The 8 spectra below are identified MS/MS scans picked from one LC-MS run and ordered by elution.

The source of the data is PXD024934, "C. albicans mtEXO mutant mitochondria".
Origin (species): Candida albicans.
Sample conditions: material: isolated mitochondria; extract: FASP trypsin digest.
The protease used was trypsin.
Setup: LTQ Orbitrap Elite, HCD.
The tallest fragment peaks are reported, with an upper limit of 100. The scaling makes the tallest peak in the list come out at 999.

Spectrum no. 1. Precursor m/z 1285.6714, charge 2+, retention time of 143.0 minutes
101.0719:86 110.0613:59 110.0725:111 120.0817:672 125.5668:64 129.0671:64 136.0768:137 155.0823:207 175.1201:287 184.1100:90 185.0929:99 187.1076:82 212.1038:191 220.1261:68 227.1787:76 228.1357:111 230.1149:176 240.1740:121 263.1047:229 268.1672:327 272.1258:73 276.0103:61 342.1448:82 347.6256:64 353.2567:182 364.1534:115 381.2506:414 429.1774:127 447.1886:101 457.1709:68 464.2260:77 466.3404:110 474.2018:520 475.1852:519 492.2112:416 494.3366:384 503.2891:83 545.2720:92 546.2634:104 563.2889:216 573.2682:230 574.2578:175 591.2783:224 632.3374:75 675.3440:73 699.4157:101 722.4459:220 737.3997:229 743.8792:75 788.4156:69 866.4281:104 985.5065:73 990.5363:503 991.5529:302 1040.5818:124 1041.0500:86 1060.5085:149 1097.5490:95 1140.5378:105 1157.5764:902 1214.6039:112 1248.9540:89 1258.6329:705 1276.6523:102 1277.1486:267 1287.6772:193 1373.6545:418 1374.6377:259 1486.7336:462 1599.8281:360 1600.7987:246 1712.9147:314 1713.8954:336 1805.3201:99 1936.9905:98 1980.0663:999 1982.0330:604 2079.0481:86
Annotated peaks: [(175.12, "y1 +R"), (503.29, "y4 +TNL"), (737.40, "y6 +SF"), (1060.51, "y9 +GHE"), (1157.58, "y10 +P"), (1258.63, "y11 +T"), (1373.65, "y12 +D"), (1486.73, "y13 +I"), (743.88, "y13²⁺"), (1599.83, "y14 +I"), (1712.91, "y15 +L"), (1980.07, "y18 +PGL"), (990.54, "y18²⁺"), (230.11, "b2 +QT"), (492.21, "b4 +FD"), (591.28, "b5 +V"), (1140.54, "y10-NH3"), (212.10, "b2-H2O"), (474.20, "b4-H2O"), (475.19, "b4-NH3"), (573.27, "b5-H2O"), (574.26, "b5-NH3"), (101.07, "a1"), (563.29, "a5"), (1276.65, "precursor-H2O²⁺"), (1277.15, "precursor-NH3²⁺"), (155.08, "PG internal"), (227.18, "LL internal"), (228.14, "NL internal"), (263.10, "FD internal"), (268.17, "PGL internal"), (364.15, "TFD internal"), (381.25, "PGLL internal"), (494.34, "PGLLI internal"), (110.07, "immonium H"), (120.08, "immonium F")]
Peptide: QTFDVPGLLIIDTPGHESFTNLR
ID confidence: 0.99
Calculated mass: 2569.3177 Da
Error: +4.1 ppm
Taxon: Candida albicans

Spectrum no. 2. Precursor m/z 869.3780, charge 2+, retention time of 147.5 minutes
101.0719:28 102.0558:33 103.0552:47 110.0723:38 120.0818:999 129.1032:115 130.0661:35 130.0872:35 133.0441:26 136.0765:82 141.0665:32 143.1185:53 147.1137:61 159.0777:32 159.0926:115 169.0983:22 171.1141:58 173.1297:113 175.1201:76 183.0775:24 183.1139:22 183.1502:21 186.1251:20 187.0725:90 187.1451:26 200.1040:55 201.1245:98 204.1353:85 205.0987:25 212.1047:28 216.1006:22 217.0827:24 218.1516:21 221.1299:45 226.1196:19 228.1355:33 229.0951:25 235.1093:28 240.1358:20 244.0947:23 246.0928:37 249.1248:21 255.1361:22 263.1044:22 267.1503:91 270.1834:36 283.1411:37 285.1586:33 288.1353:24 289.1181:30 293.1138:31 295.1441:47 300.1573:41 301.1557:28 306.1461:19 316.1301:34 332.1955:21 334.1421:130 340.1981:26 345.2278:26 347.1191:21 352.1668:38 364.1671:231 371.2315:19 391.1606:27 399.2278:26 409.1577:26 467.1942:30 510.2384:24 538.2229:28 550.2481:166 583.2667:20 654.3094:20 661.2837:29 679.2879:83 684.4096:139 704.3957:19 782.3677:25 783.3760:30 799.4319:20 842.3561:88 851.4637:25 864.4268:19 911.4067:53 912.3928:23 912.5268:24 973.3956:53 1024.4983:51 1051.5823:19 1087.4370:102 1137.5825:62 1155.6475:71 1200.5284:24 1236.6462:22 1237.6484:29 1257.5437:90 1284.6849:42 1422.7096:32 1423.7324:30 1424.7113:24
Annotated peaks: [(147.11, "y1 +K"), (204.14, "y2 +G"), (364.17, "y3 +C(+57.02)"), (550.25, "y4 +W"), (679.29, "y5 +E"), (842.36, "y6 +Y"), (973.40, "y7 +M"), (1087.44, "y8 +N"), (1200.53, "y9 +I"), (1257.54, "y10 +G"), (187.07, "b2 +AD"), (334.14, "b3 +F"), (129.10, "y1-H2O"), (130.09, "y1-NH3"), (186.13, "y2-H2O"), (661.28, "y5-H2O"), (316.13, "b3-H2O"), (159.08, "a2"), (306.15, "a3"), (143.12, "GI-CO internal"), (171.11, "GI internal"), (205.10, "FG internal"), (228.14, "IN internal"), (235.11, "DF-CO internal"), (246.09, "NM internal"), (263.10, "DF internal"), (267.15, "FF-CO internal"), (285.16, "GIN internal"), (293.11, "YE internal"), (295.14, "FF internal"), (347.12, "WC(+57.02) internal"), (352.17, "FFG internal"), (409.16, "NMY internal"), (467.19, "DFFG internal"), (102.06, "immonium E"), (120.08, "immonium F"), (133.04, "immonium C(cam)"), (136.08, "immonium Y"), (159.09, "immonium W")]
Peptide: ADFFGINMYEWC(+57.02)GK
ID confidence: 0.99
Calculated mass: 1736.7327 Da
Error: +5.0 ppm
Taxon: Candida albicans
Probable second peptide in the scan: AQTINNMEKPWLQSIFSTAINAK/3 at m/z 869.12, with b2 200.10, y2 218.15, y3 332.20, y7 704.40, y8 851.46, y10 1051.58

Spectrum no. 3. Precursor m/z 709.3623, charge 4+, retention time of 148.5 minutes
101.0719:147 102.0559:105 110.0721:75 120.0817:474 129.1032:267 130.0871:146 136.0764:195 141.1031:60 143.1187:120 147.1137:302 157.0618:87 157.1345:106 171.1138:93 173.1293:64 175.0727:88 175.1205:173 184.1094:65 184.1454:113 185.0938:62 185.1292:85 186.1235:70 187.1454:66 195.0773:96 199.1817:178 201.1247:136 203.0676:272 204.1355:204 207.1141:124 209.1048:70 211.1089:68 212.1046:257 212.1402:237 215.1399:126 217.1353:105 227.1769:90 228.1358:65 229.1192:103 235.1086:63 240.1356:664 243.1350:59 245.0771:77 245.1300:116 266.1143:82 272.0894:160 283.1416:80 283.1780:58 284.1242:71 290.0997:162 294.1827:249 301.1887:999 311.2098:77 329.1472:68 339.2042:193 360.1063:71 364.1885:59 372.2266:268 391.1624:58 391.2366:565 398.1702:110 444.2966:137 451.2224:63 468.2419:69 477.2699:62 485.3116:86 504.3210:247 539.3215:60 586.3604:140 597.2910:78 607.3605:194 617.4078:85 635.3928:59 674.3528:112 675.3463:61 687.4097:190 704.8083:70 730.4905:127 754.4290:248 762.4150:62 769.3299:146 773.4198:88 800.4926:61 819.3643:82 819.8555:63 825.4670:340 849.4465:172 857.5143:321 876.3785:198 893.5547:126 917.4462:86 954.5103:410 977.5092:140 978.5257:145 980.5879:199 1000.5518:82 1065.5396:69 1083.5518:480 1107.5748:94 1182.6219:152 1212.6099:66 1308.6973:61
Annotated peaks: [(147.11, "y1 +K"), (204.14, "y2 +G"), (301.19, "y3 +P"), (372.23, "y4 +A"), (485.31, "y5 +L"), (586.36, "y6 +T"), (687.41, "y7 +T"), (800.49, "y8 +L"), (857.51, "y9 +G"), (212.10, "b2 +NP"), (283.14, "b3 +A"), (398.17, "b4 +D"), (917.45, "b8"), (704.81, "b12²⁺"), (769.33, "b13²⁺ +E"), (876.38, "b15²⁺ +VD"), (129.10, "y1-H2O"), (130.09, "y1-NH3"), (186.12, "y2-H2O"), (283.18, "y3-H2O"), (195.08, "b2-NH3"), (266.11, "b3-NH3"), (184.11, "a2"), (284.12, "PAD internal"), (339.20, "LAPG internal"), (360.11, "DDE internal"), (102.06, "immonium E"), (120.08, "immonium F"), (136.08, "immonium Y")]
Peptide: NPADYDKINFDDEVDLIGLTTLAPGK
ID confidence: 0.99
Calculated mass: 2833.4022 Da
Error: +6.3 ppm
Taxon: Candida albicans

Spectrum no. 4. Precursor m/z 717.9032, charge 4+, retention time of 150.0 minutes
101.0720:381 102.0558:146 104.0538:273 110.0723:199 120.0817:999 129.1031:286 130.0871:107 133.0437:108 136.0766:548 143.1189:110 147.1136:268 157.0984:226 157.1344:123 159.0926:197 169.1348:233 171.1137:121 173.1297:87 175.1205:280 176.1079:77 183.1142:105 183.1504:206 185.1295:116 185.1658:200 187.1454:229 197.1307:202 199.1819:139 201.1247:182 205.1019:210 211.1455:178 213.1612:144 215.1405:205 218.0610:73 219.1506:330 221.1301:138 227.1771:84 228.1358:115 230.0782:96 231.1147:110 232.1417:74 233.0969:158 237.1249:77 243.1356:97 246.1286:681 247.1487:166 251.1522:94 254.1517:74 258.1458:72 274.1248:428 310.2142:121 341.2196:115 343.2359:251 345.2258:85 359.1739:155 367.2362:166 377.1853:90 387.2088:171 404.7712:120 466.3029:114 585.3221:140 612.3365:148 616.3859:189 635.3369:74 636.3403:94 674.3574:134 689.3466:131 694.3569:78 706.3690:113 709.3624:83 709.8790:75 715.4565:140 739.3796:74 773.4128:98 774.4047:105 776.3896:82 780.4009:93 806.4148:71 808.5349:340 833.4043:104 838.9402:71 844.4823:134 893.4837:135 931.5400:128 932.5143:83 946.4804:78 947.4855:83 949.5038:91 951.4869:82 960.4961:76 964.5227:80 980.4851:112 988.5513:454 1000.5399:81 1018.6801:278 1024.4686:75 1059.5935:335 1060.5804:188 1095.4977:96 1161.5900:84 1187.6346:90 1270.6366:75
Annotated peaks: [(147.11, "y1 +K"), (343.24, "y3 +PV"), (808.53, "y8"), (404.77, "y8²⁺"), (1018.68, "y10 +PL"), (274.12, "b2 +C(+57.02)I"), (387.21, "b3 +I"), (689.35, "b15²⁺"), (774.40, "b17²⁺ +VA"), (129.10, "y1-H2O"), (130.09, "y1-NH3"), (133.04, "a1"), (246.13, "a2"), (254.15, "GVP internal"), (310.21, "LPV internal"), (367.24, "PVIG internal"), (466.30, "PVIGV internal"), (104.05, "immonium M"), (110.07, "immonium H")]
Peptide: C(+57.02)IIAGAGGAAHLPGMVAAMTPLPVIGVPVK
ID confidence: 0.90
Calculated mass: 2867.5588 Da
Error: +8.7 ppm
Taxon: Candida albicans

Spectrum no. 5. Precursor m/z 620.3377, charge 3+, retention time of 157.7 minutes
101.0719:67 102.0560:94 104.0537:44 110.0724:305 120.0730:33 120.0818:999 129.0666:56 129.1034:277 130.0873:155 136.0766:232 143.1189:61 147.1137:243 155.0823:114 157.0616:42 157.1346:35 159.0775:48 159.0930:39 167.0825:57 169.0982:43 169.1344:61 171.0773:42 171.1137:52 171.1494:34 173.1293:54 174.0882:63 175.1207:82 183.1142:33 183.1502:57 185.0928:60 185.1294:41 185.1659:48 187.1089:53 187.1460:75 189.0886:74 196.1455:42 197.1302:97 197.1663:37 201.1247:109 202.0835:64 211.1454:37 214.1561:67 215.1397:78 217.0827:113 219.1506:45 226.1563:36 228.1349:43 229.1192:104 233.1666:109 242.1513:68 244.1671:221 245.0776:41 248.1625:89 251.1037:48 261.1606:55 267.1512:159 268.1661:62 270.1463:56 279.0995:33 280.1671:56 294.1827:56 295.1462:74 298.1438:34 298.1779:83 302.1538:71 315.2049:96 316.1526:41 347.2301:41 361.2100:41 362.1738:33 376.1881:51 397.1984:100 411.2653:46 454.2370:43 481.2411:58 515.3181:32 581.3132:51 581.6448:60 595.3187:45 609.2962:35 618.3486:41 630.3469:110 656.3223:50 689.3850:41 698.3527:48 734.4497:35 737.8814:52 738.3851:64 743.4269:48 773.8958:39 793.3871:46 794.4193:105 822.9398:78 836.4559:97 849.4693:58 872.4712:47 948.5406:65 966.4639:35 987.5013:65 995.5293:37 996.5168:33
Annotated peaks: [(147.11, "y1 +K"), (244.17, "y2 +P"), (315.20, "y3 +A"), (515.32, "y5 +SI"), (630.35, "y6 +D"), (743.43, "y7 +I"), (202.08, "b2 +NS"), (872.47, "b8"), (987.50, "b9 +D"), (129.10, "y1-H2O"), (130.09, "y1-NH3"), (226.16, "y2-H2O"), (298.18, "y3-NH3"), (411.27, "y4-NH3"), (481.24, "b5-H2O"), (595.32, "b6-NH3"), (174.09, "a2"), (316.15, "IDS internal"), (376.19, "FID internal"), (102.06, "immonium E"), (120.08, "immonium F")]
Peptide: NSPSIIFIDEIDSIAPK
ID confidence: 0.99
Calculated mass: 1857.9724 Da
Error: +10.1 ppm
Taxon: Candida albicans

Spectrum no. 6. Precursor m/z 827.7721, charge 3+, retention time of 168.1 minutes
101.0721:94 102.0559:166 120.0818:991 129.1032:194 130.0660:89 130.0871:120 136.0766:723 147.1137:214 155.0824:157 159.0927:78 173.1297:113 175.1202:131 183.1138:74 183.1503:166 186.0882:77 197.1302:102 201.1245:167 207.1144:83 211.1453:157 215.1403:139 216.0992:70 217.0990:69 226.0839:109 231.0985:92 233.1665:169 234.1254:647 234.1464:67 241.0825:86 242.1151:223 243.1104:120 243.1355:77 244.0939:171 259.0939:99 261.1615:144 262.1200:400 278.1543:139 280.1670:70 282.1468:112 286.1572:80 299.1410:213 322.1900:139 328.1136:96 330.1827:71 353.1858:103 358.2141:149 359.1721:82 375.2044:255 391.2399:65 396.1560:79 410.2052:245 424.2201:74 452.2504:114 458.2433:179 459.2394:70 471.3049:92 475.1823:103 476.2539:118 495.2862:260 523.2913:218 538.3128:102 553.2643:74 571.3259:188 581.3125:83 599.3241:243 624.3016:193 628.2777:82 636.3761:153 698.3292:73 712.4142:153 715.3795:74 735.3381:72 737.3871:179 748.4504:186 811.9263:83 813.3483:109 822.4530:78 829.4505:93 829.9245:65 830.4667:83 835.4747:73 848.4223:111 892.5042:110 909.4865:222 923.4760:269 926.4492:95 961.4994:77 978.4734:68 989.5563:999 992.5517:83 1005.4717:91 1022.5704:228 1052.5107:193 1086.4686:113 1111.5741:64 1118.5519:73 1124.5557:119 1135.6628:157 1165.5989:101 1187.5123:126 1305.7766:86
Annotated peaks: [(147.11, "y1 +K"), (278.15, "y2 +M"), (391.24, "y3 +I"), (538.31, "y4 +F"), (748.45, "y6 +PI"), (835.47, "y7 +S"), (892.50, "y8 +G"), (989.56, "y9 +P"), (495.29, "y9²⁺"), (262.12, "b2 +NF"), (375.20, "b3 +I"), (476.25, "b4 +T"), (129.10, "y1-H2O"), (130.09, "y1-NH3"), (458.24, "b4-H2O"), (571.33, "b5-H2O"), (234.13, "a2"), (242.12, "PGS internal"), (358.21, "PIF internal"), (452.25, "PGSPI internal"), (599.32, "PGSPIF internal"), (101.07, "immonium Q"), (102.06, "immonium E"), (120.08, "immonium F"), (136.08, "immonium Y")]
Peptide: NFITLYNQAANEIPGSPIFIMK
ID confidence: 0.99
Calculated mass: 2480.2774 Da
Error: +6.9 ppm
Taxon: Candida albicans

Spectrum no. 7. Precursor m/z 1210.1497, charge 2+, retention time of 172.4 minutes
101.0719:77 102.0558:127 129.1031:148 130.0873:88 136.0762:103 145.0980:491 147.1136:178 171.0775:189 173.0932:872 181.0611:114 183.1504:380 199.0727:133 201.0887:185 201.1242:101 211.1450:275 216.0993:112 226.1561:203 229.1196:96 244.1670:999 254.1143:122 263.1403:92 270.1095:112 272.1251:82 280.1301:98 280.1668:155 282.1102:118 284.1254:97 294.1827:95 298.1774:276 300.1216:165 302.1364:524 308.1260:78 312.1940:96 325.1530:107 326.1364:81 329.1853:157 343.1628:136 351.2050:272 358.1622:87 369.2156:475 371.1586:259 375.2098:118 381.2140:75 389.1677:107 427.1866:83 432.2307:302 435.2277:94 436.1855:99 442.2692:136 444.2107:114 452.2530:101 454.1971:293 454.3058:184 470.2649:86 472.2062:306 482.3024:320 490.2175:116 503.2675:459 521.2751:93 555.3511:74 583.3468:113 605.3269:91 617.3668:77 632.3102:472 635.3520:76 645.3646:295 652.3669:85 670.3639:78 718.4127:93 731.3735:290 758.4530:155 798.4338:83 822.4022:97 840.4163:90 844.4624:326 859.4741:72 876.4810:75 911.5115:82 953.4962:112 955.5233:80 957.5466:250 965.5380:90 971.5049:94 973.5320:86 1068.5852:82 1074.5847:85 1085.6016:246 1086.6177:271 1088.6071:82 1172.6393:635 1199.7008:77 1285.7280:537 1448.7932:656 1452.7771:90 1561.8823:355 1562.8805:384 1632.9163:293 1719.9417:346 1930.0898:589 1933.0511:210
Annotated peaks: [(147.11, "y1 +K"), (244.17, "y2 +P"), (375.21, "y3 +M"), (432.23, "y4 +G"), (503.27, "y5 +A"), (632.31, "y6 +E"), (731.37, "y7 +V"), (844.46, "y8 +L"), (957.55, "y9 +L"), (1085.60, "y10 +Q"), (1172.64, "y11 +S"), (1285.73, "y12 +L"), (1448.79, "y13 +Y"), (1561.88, "y14 +L"), (1632.92, "y15 +A"), (1719.94, "y16 +S"), (1930.09, "y18 +PL"), (965.54, "y18²⁺"), (173.09, "b2 +TA"), (302.14, "b3 +E"), (389.17, "b4 +S"), (490.22, "b5 +T"), (971.50, "b10"), (129.10, "y1-H2O"), (130.09, "y1-NH3"), (226.16, "y2-H2O"), (1068.59, "y10-NH3"), (284.13, "b3-H2O"), (371.16, "b4-H2O"), (472.21, "b5-H2O"), (840.42, "b9-H2O"), (953.50, "b10-H2O"), (145.10, "a2"), (183.15, "PL-CO internal"), (201.09, "AE internal"), (201.12, "LS internal"), (211.15, "PL internal"), (216.10, "SQ internal"), (229.12, "VE internal"), (280.17, "PLS-H2O internal"), (294.18, "TPL-H2O internal"), (298.18, "PLS internal"), (312.19, "TPL internal"), (329.19, "LSQ internal"), (369.22, "PLSA internal"), (435.23, "SALY internal"), (442.27, "LSQL internal"), (454.31, "QLLV internal"), (482.30, "PLSAL internal"), (645.36, "PLSALY internal"), (101.07, "immonium Q"), (102.06, "immonium E"), (136.08, "immonium Y"), (1562.88, "y14 13C")]
Peptide: TAESTPLSALYLSQLLVEAGMPK
ID confidence: 0.99
Calculated mass: 2418.2716 Da
Error: +5.5 ppm
Taxon: Candida albicans

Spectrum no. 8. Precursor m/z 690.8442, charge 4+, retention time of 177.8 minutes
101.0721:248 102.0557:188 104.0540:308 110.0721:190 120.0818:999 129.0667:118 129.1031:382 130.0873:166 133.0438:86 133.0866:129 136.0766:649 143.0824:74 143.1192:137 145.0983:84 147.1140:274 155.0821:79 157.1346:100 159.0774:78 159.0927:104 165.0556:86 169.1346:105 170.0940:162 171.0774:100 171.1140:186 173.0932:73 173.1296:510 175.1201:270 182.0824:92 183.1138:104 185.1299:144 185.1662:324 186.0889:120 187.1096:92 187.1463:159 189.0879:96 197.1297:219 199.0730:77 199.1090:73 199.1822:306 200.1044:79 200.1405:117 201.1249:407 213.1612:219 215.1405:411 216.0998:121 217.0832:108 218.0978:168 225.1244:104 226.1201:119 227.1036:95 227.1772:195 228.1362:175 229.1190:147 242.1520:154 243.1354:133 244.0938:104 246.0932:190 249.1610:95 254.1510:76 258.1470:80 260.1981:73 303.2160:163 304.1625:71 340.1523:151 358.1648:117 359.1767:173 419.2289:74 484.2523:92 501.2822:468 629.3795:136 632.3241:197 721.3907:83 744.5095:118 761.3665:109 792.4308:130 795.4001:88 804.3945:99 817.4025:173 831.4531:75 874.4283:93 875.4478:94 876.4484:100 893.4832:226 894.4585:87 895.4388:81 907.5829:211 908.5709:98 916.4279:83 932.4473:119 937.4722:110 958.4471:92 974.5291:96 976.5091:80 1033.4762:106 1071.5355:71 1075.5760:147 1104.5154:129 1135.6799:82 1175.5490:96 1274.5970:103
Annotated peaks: [(175.12, "y1 +R"), (501.28, "y4 +PQT"), (632.32, "y5 +M"), (817.40, "y7 +GQ"), (1033.48, "y9 +TD"), (1104.52, "y10 +A"), (1175.55, "y11 +A"), (246.09, "b2 +NM"), (359.18, "b3 +I"), (1274.60, "b13"), (484.25, "y4-NH3"), (218.10, "a2"), (101.07, "immonium Q"), (104.05, "immonium M")]
Peptide: NMITGAAQMDGAIIVVAATDGQMPQTR
ID confidence: 0.90
Calculated mass: 2759.3405 Da
Error: +2.6 ppm
Taxon: Candida albicans